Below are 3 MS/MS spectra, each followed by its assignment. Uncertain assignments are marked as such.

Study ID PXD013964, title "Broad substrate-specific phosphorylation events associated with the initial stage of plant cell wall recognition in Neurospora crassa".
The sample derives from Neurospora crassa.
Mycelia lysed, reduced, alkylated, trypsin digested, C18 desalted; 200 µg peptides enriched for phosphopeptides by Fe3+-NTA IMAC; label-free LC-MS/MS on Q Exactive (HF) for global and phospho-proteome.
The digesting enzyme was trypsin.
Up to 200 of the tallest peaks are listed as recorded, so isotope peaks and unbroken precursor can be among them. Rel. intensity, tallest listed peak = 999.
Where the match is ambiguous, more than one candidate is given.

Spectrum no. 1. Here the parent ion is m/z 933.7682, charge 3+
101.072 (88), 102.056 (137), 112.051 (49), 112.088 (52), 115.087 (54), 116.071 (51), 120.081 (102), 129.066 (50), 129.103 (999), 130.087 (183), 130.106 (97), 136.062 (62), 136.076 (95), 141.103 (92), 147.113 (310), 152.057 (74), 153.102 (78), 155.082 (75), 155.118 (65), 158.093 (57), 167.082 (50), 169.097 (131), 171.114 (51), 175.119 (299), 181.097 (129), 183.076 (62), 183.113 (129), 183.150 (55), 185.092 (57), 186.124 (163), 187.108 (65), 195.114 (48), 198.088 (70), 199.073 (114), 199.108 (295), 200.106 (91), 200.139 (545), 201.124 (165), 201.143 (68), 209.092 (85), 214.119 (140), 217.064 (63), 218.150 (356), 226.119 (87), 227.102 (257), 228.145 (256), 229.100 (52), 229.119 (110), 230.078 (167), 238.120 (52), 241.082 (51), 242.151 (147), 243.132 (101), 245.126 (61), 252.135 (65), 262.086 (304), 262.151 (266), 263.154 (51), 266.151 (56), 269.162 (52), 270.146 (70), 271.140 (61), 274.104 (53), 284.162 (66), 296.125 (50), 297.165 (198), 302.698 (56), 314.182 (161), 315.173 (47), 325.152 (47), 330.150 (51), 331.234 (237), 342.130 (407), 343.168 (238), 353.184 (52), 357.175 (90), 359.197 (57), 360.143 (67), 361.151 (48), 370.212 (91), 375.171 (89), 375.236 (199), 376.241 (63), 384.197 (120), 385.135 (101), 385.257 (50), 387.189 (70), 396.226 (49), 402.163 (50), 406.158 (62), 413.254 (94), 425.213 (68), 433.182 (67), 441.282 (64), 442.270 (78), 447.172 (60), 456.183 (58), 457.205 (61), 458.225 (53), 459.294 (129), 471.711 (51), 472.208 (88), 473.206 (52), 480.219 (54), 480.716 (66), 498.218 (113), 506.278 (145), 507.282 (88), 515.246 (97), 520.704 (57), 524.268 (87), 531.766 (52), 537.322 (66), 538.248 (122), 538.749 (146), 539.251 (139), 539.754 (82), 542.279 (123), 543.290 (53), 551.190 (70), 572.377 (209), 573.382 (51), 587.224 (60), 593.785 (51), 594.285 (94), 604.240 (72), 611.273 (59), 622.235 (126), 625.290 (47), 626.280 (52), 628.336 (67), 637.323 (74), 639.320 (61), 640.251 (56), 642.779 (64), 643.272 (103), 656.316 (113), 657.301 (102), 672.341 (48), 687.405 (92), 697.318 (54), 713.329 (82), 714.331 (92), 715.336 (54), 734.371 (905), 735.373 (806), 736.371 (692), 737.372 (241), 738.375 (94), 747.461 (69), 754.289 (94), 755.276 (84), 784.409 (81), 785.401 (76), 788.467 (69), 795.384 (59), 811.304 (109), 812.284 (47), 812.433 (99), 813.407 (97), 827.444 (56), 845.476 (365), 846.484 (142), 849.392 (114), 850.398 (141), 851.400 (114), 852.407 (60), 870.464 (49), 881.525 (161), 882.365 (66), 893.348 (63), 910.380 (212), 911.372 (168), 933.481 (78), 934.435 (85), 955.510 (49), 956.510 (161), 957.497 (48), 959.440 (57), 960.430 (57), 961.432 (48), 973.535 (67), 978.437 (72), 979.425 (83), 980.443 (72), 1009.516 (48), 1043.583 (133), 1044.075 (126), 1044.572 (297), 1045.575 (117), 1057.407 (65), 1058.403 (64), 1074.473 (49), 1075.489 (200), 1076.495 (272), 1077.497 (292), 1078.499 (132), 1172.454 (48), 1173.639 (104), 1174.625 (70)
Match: RAS(+79.97)SSANGVM(+15.99)NINDLEAQGTDLQIAK
How sure: 70%
Lower-ranked matches: RASS(+79.97)SANGVM(+15.99)NINDLEAQGTDLQIAK 20%; RASSS(+79.97)ANGVM(+15.99)NINDLEAQGTDLQIAK 10%
The peaks do not settle the modification site.
Explained peaks for the first candidate: imm. Q = 101.072, imm. E = 102.056, imm. R-NH3 = 112.088, y1-H2O = 129.103, y1-NH3 = 130.087, y1-H2O 13C = 130.106, y1 = 147.113, y2-H2O = 200.139, y2-NH3 = 201.124, y2-H2O 13C = 201.143, y2 = 218.150, b2 = 228.145, int. NGV = 271.140, int. GTD = 274.104, b3-H3PO4 = 297.165, y3 = 331.234, int. DLQ = 357.175, int. M(+15.99)NI = 375.171, b4-H3PO4 = 384.197, int. GTDL = 387.189, int. QGTD = 402.163, b8++ = 406.158, y4-H2O = 441.282, y4-NH3 = 442.270, int. NIND = 457.205, int. TDLQ = 458.225, y4 = 459.294, int. NDLE = 472.208, b10-H3PO4++ = 480.219, b10-H3PO4++ 13C = 480.716, y5 = 572.377, y5 13C = 573.382, b12-H3PO4++ = 593.785, b6-H2O = 622.235, b6 = 640.251, b12++ = 642.779, b7-H3PO4 = 656.316, y6 = 687.405, b8-H3PO4 = 713.329, b7 = 754.289, b8 = 811.304, y8 = 845.476, y8 13C = 846.484, b9-NH3 = 893.348, b9 = 910.380, y9-NH3 = 956.510, b10-H3PO4 = 959.440, y9 = 973.535, y10 = 1044.572, y10 13C = 1045.575, b10 = 1057.407, b10 13C = 1058.403

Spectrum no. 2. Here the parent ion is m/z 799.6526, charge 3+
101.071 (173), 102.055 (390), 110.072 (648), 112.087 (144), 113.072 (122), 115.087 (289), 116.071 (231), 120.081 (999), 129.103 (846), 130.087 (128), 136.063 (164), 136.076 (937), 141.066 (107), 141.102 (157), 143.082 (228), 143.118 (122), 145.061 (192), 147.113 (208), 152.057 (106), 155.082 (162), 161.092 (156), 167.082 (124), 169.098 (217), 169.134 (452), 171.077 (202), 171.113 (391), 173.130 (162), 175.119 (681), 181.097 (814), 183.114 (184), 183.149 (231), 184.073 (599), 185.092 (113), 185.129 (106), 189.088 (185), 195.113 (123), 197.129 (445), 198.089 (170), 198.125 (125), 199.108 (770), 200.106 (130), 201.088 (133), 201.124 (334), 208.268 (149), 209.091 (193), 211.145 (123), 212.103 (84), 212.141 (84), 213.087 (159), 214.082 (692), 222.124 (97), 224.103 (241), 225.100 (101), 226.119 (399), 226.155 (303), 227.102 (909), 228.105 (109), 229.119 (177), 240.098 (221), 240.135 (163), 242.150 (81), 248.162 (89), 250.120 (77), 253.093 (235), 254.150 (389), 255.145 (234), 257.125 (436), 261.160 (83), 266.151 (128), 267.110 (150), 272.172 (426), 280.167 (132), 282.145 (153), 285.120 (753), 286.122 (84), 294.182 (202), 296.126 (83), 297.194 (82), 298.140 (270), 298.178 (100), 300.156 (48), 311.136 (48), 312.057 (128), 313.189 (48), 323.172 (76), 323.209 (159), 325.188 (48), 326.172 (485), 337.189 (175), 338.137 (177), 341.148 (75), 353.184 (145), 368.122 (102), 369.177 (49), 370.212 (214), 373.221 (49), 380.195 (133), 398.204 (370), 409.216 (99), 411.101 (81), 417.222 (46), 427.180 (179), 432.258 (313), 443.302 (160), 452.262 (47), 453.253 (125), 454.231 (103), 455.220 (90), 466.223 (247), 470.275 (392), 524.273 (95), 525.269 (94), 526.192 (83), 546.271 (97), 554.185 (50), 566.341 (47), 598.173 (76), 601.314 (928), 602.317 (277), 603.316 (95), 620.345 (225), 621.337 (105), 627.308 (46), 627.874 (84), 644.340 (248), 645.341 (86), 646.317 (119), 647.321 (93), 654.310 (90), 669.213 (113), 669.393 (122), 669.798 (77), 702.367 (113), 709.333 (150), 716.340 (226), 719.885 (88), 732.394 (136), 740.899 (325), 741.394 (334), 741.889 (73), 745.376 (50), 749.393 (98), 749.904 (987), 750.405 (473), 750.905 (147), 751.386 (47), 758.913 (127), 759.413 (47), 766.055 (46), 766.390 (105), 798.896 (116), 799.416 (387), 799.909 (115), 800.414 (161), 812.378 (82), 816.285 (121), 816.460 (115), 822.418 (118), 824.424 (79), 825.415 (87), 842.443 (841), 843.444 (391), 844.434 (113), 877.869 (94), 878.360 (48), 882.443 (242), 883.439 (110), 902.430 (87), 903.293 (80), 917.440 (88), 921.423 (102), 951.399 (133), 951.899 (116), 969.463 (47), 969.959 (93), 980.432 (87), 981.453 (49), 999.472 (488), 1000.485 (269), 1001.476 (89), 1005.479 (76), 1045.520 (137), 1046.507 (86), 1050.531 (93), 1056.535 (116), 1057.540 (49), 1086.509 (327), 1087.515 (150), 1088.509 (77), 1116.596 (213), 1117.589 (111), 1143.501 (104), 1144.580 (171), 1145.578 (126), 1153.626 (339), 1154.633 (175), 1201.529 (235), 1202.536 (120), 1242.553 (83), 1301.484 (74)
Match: SGS(+79.97)ALFADDDHDSPWDMPTPR
How sure: 90%
Lower-ranked matches: S(+79.97)GSALFADDDHDSPWDMPTPR 5%
The peaks do not settle the modification site.
Backbone bonds with an ion: 13 of 20 | Residues the ladder does not order: S1-G2, A4-L5, F6-D10, P14-W15
Explained peaks for the first candidate: imm. H = 110.072, imm. R-NH3 = 112.087, imm. F = 120.081, b2 = 145.061, y1 = 175.119, b3-H3PO4 = 214.082, y2-NH3 = 255.145, y2 = 272.172, b4-H3PO4 = 285.120, b4-H3PO4 13C = 286.122, b3 = 312.057, int. DDH = 368.122, y3 = 373.221, b5-H3PO4 = 398.204, y4-H2O = 452.262, y4 = 470.275, y5 = 601.314, y5 13C = 602.317, y5 13C2 = 603.316, y11++ = 669.798, y6 = 716.340, y16++ = 951.399, y16++ 13C = 951.899, y8-H2O = 981.453, y8 = 999.472, y9 = 1086.509, y9 13C = 1087.515, y9 13C2 = 1088.509, y10 = 1201.529, y10 13C = 1202.536

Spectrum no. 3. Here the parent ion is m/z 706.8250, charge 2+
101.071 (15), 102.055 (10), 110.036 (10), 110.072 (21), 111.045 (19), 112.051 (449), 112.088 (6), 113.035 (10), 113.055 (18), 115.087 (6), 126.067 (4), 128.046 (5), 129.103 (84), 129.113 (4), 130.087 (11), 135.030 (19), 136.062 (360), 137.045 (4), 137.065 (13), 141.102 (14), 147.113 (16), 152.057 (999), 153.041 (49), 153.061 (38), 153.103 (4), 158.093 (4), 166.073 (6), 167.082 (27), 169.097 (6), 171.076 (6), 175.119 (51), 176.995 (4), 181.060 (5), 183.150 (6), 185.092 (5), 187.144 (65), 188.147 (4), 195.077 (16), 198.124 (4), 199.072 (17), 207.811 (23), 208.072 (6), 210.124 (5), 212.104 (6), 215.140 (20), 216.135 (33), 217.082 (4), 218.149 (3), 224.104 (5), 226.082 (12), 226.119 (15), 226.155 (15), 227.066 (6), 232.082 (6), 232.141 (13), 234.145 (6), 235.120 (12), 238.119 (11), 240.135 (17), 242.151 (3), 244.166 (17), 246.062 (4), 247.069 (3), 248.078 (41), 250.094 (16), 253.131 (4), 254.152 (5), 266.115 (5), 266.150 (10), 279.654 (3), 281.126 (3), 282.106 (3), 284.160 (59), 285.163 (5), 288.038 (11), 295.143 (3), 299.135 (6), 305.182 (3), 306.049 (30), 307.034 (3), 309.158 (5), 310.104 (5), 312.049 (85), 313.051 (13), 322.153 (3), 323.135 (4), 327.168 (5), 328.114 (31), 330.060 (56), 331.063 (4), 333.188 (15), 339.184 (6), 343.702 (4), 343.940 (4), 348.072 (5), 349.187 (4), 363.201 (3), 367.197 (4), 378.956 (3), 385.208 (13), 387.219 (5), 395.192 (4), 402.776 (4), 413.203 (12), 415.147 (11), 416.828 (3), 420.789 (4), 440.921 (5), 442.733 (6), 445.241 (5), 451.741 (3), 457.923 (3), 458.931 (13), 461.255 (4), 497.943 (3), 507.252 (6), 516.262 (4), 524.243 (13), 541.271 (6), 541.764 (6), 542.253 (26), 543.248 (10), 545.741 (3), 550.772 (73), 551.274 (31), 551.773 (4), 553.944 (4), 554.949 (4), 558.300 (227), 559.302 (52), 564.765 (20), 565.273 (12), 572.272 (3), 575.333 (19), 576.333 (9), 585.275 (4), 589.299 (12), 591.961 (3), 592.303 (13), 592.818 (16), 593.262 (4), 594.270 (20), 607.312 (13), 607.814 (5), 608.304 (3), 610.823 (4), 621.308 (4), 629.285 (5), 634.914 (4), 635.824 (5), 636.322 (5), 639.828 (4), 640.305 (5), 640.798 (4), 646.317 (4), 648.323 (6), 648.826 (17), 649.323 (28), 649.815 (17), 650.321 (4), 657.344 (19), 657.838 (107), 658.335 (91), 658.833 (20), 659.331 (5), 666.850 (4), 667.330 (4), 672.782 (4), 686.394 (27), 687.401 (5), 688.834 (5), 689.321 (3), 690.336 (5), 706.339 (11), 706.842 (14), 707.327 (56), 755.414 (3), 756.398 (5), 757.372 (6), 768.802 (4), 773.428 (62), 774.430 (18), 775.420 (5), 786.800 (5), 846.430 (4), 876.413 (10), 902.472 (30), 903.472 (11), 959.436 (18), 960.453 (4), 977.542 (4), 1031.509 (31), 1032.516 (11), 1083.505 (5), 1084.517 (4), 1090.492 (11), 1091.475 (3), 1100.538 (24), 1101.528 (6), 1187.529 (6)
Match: TLS(+79.97)EESKPQTGR
How sure: 99%
Backbone bonds with an ion: 9 of 11 | Residues the ladder does not order: T1-L2, P8-Q9
Explained peaks: imm. Q = 101.071, imm. E = 102.055, imm. R-NH3 = 112.088, imm. R = 129.113, y1-NH3 = 158.093, y1 = 175.119, a2 = 187.144, a2 13C = 188.147, b2 = 215.140, y2 = 232.141, b3-H3PO4 = 284.160, b3-H3PO4 13C = 285.163, int. PQT-H2O = 309.158, int. PQT = 327.168, y3 = 333.188, y6++ = 343.702, y7++ = 387.219, b4-H3PO4 = 413.203, y8-H2O++ = 442.733, y8++ = 451.741, y9-H2O++ = 507.252, y9++ = 516.262, y5-NH3 = 541.271, y10-H3PO4++ = 550.772, y10-H3PO4++ 13C = 551.274, y10-H3PO4++ 13C2 = 551.773, y5 = 558.300, y5 13C = 559.302, y11-H3PO4++ = 607.312, y11-H3PO4++ 13C = 607.814, b6-H3PO4 = 629.285, prec-H3PO4++ = 657.838, prec-H3PO4++ 13C = 658.335, prec-H3PO4++ 13C2 = 658.833, prec-H3PO4++ 13C3 = 659.331, y6 = 686.394, y6 13C = 687.401, y7-H2O = 755.414, y7-NH3 = 756.398, b7-H3PO4 = 757.372, y7 = 773.428, y7 13C = 774.430, y8 = 902.472, y8 13C = 903.472, y9 = 1031.509, y9 13C = 1032.516, y10-H3PO4 = 1100.538